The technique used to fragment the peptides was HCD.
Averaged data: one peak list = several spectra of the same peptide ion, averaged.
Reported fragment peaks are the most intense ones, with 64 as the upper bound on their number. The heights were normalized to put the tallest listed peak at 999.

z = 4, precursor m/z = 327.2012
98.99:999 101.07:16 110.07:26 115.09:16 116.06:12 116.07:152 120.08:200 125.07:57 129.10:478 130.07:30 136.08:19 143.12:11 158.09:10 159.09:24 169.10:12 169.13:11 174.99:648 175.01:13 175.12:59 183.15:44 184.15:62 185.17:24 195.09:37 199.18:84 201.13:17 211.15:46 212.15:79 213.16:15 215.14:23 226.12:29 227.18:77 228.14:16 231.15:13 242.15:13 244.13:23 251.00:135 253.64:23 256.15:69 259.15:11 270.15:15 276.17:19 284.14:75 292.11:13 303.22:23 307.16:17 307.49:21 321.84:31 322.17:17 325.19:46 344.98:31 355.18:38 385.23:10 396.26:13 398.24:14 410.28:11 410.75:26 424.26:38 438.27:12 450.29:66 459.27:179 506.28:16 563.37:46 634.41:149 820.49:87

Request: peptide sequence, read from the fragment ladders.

Since the precursor at m/z 327.2012 has charge 4+, its neutral mass is 1304.776 Da.

The y series goes from the C-terminus, and its starting value is water plus a proton (19.018):
y1 175.12: +156.10 = R
y2 303.22: +128.10 = K
y3 450.29: +147.07 = F
y4 563.37: +113.08 = L/I
y5 634.41: +71.04 = A
y6 820.49: +186.08 = W
The last y ion falls 485.29 short of MH+, which corresponds to an open gap

Result: (485.29 Da)WALFKR, incomplete where a mass is shown. L is written for L/I.

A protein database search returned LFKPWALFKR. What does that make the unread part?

Gap 485.29 -> LFKP (485.300)
Its calculated mass is 1304.776 Da, and the precursor gives 1304.776.

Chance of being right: 99%
Interpreted peaks:
m/z 120.08: immonium F
m/z 158.09: y1-NH3+
m/z 159.09: immonium W
m/z 175.12: y1+
m/z 303.22: y2+
m/z 398.24: y9+++
m/z 410.75: y6++
m/z 450.29: y3+
m/z 459.27: y7++
m/z 563.37: y4+
m/z 634.41: y5+
m/z 820.49: y6+